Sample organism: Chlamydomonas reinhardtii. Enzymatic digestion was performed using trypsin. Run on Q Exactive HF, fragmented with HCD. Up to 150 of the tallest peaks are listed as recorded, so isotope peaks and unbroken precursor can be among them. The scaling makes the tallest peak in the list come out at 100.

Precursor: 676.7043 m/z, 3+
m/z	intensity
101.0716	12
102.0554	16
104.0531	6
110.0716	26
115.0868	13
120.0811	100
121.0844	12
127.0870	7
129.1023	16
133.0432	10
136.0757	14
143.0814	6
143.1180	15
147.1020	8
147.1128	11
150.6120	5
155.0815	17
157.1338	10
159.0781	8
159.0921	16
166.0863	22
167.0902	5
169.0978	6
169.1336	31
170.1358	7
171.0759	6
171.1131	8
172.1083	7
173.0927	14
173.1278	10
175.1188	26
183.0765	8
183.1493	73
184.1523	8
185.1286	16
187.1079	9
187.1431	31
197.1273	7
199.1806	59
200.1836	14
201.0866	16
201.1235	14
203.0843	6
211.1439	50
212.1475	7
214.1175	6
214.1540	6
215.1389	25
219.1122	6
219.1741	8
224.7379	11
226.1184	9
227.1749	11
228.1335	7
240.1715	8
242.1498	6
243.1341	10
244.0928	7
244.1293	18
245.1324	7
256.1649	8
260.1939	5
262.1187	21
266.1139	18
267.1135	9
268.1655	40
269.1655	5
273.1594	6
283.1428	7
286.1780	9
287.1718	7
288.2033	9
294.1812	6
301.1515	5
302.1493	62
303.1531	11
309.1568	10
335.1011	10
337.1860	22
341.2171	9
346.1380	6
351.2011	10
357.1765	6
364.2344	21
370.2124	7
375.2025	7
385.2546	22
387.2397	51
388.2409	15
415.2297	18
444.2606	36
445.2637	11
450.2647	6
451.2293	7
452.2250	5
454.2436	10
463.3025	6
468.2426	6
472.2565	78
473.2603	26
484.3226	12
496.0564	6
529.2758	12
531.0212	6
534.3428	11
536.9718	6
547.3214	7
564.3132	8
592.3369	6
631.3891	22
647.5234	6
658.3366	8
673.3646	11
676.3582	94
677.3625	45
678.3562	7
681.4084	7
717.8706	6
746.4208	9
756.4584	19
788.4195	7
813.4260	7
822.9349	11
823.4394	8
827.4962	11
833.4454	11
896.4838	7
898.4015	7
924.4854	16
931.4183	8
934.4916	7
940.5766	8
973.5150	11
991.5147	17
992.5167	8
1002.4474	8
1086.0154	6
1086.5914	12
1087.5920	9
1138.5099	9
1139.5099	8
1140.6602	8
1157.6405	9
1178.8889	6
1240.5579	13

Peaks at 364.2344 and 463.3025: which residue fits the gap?
The two peaks differ by 99.0681; this matches valine (V), residue mass 99.0684.

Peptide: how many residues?
The peptide is 18 residues long.

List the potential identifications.
LIHVAFNELGTSDFVPIR (firm, 99%)

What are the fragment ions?
102.06 (imm(E)) | 110.07 (imm(H)) | 120.08 (imm(F)) | 121.08 (imm(F) isotope) | 175.12 (y1+) | 199.18 (a2+) | 200.18 (a2+ isotope) | 227.17 (b2+) | 288.20 (y2+) | 357.18 (internal-NEL) | 364.23 (b3+) | 385.25 (y3+) | 454.24 (b8-NH3++) | 463.30 (b4+) | 484.32 (y4+) | 534.34 (b5+) | 631.39 (y5+) | 681.41 (b6+) | 746.42 (y6+) | 813.43 (b15-H2O++) | 833.45 (y7+) | 924.49 (b8+) | 934.49 (y8+) | 973.52 (y9-H2O+) | 991.51 (y9+) | 992.52 (y9+ isotope) | 1086.59 (y10-H2O+) | 1087.59 (y10-H2O+ isotope)

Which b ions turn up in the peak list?
b2, b3, b4, b5, b6 and b8.

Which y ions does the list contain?
y1, y2, y3, y4, y5, y6, y7, y8 and y9.

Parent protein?
Dynein alpha chain, flagellar outer arm (ODA11, Q39610), residues 509 to 526 (other genes whose proteins hold it: 1).

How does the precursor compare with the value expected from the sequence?
From the calculated m/z, 676.7019, an error of +3.5 ppm follows.